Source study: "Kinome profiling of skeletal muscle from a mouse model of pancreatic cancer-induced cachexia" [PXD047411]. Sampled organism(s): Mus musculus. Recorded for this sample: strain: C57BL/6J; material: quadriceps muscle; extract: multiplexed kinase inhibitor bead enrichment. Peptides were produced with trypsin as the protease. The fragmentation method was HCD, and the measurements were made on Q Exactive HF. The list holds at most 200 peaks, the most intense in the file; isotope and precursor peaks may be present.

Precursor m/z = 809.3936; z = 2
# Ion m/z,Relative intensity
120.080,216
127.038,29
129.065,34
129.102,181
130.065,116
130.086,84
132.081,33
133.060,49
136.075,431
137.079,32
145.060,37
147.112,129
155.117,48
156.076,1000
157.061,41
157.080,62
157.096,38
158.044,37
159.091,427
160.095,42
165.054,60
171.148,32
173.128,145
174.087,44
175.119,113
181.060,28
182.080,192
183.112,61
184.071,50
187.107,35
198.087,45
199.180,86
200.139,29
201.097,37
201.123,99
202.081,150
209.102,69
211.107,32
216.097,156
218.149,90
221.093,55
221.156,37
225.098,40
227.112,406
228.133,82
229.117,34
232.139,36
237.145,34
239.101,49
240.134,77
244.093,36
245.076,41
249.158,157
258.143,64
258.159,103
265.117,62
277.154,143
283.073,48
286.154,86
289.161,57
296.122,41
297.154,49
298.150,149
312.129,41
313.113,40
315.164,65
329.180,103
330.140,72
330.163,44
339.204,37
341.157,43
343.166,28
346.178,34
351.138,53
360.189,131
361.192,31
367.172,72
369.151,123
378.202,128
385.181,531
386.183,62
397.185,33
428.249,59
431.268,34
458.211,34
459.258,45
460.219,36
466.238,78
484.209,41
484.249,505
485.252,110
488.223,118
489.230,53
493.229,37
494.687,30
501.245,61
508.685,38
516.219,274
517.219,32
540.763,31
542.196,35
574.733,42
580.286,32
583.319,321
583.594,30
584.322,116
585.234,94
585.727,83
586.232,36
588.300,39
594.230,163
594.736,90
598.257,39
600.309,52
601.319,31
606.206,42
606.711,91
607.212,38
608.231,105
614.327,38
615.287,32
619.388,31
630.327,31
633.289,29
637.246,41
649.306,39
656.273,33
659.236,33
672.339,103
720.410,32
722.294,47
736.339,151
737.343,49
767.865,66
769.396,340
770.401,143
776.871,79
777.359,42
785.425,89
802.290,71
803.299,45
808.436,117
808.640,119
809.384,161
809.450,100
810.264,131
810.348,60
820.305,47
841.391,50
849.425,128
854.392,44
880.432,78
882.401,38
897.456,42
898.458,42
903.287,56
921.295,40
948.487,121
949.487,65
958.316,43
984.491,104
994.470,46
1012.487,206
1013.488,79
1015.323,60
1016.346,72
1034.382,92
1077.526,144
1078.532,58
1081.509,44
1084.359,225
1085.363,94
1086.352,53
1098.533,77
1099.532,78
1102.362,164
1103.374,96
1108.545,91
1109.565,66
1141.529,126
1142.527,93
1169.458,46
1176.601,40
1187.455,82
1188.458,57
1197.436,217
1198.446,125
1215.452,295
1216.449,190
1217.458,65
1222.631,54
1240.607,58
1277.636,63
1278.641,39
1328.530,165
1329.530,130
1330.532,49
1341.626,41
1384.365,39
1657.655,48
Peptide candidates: no confident match